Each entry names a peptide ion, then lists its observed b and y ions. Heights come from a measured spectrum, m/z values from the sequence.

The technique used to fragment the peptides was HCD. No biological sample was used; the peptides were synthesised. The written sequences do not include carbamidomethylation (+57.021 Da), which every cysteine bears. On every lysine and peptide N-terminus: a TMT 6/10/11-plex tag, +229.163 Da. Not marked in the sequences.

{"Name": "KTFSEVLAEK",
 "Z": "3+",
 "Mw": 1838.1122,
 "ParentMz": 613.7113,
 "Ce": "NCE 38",
 "x": [294.218,344.742,376.276,418.276,461.792,505.318,526.313,575.847,576.355,587.428,632.389,667.908,689.440,732.429,788.508,835.544,917.551,922.576,1004.583,1051.619,1150.687,1151.651,1252.699,1263.771,1334.808],
 "intensity": [6,8,29,11,16,29,100,61,90,5,34,15,40,8,12,2,4,2,7,9,5,5,3,2,2],
 "ann": ["b1++","b2++","y1+","b3++","b4++","y2+","b5++","b6++","y3+","b1+","b7++","b8++","y4+","b9++","y5+","b3+","y6+","b4+","y7+","b5+","b6+","y8+","y9+","b7+","b8+"]}

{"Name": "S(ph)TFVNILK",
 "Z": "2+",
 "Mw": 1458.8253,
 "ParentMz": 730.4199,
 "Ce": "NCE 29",
 "x": [376.276,397.169,489.360,498.216,602.444,645.285,716.487,744.353,815.555,858.396,962.624,971.480,1063.671,1084.564],
 "intensity": [100,76,58,11,29,19,83,48,43,21,27,26,52,23],
 "ann": ["y1+","b1+","y2+","b2+","y3+","b3+","y4+","b4+","y5+","b5+","y6+","b6+","y7+","b7+"]}

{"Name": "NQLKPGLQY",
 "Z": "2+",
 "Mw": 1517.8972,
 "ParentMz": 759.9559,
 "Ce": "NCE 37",
 "x": [182.081,310.140,344.213,471.810,472.272,548.848,577.298,585.356,605.390,669.419,934.556,942.614,1047.640,1096.688,1175.699,1209.772],
 "intensity": [5,7,51,100,91,51,39,83,38,28,34,31,9,6,5,3],
 "ann": ["y1+","y2+","b1+","b4++","b2+","b6++","y5+","b3+","b7++","b8++","y6+","b4+","y7+","b6+","y8+","b7+"]}

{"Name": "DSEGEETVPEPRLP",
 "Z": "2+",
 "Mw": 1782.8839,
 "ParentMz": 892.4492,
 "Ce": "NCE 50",
 "x": [116.071,229.155,345.197,385.256,404.240,432.229,482.309,561.272,611.351,618.293,720.354,747.336,876.378,977.426],
 "intensity": [47,17,100,40,37,30,97,50,8,42,9,69,60,23],
 "ann": ["y1+","y2+","b1+","y3+","y7++","b2+","y4+","b3+","y5+","b4+","y13++","b5+","b6+","b7+"]}

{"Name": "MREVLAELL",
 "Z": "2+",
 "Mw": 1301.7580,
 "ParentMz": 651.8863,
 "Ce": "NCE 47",
 "x": [132.102,245.186,361.211,373.215,429.757,465.276,517.312,529.797,646.354,745.423,858.507,929.544,1058.587],
 "intensity": [60,23,42,75,100,71,27,44,29,48,67,52,37],
 "ann": ["y1+","y2+","b1+","b4++","b5++","b6++","b2+","b7++","b3+","b4+","b5+","b6+","b7+"]}

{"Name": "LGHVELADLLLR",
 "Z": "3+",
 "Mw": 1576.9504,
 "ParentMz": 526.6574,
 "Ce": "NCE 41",
 "x": [175.119,269.171,288.203,318.705,343.254,383.226,400.276,401.287,439.768,475.287,514.371,532.801,537.335,629.398,636.403,700.435,765.446,813.519,942.562,1041.630],
 "intensity": [26,57,5,14,12,31,69,16,5,1,42,7,100,16,6,29,6,25,23,4],
 "ann": ["y1+","b3++","y2+","b4++","b1+","b5++","b2+","y3+","b6++","b7++","y4+","b8++","b3+","y5+","b4+","y6+","b5+","y7+","y8+","y9+"]}

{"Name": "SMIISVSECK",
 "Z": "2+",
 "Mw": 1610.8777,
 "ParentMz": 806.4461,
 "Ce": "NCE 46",
 "x": [317.202,376.276,448.243,536.306,561.327,665.349,674.411,752.381,761.443,851.449,860.511,938.481,947.543,1051.566,1164.650],
 "intensity": [68,15,100,17,65,8,27,16,23,5,3,12,3,6,2],
 "ann": ["b1+","y1+","b2+","y2+","b3+","y3+","b4+","y4+","b5+","y5+","b6+","y6+","b7+","y7+","y8+"]}

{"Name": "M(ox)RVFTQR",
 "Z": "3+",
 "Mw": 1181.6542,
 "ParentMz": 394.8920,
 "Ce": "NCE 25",
 "x": [175.119,267.157,390.225,403.735,404.225,504.779,551.294,650.362],
 "intensity": [100,67,67,33,100,67,100,67],
 "ann": ["y1+","b2++","b4++","y6++","y3+","b6++","y4+","y5+"]}

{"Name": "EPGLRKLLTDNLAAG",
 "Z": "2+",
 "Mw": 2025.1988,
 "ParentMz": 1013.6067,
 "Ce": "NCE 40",
 "x": [147.076,359.213,456.266,513.287,626.371,626.911,683.453,733.977,782.472,791.490,834.504,848.512,905.054,940.572,1513.926,1581.973,1668.001],
 "intensity": [4,77,3,5,7,9,9,8,15,100,20,64,15,9,2,2,7],
 "ann": ["y2+","b1+","b2+","b3+","b4+","b7++","b8++","b9++","b5+","b10++","y14++","b11++","b12++","b13++","y12+","b10+","y14+"]}

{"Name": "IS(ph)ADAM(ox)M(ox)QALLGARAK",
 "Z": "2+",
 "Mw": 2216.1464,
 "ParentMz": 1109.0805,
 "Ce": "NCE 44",
 "x": [343.254,376.276,447.313,603.414,674.451,696.317,731.473,844.557,957.641,1028.678,1156.736],
 "intensity": [100,70,45,14,11,14,24,17,12,21,18],
 "ann": ["b1+","y1+","y2+","y3+","y4+","b4+","y5+","y6+","y7+","y8+","y9+"]}

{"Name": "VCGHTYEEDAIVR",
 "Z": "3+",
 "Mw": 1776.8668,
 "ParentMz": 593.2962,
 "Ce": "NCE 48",
 "x": [175.119,274.187,329.239,342.178,387.271,392.702,458.309,489.269,538.755,546.291,573.336,683.350,702.378,831.421,994.484,1095.532],
 "intensity": [71,15,58,31,8,21,65,90,2,100,15,8,10,12,6,4],
 "ann": ["y1+","y2+","b1+","b4++","y3+","b5++","y4+","b2+","b7++","b3+","y5+","b4+","y6+","y7+","y8+","y9+"]}

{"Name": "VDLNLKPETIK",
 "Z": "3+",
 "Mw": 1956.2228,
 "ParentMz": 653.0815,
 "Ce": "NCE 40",
 "x": [329.239,376.276,444.266,489.360,571.371,587.384,590.407,643.926,671.393,684.419,700.948,719.450,734.942,757.490,784.477,791.484,815.003,816.503,1141.734,1173.761,1400.888],
 "intensity": [17,37,55,12,38,10,22,6,36,10,6,8,7,16,21,3,8,100,4,4,1],
 "ann": ["b1+","y1+","b2+","y2+","b6++","y6++","y3+","y7++","b4+","b8++","y8++","y4+","b9++","y9++","b5+","b10++","y10++","y5+","b6+","y6+","y8+"]}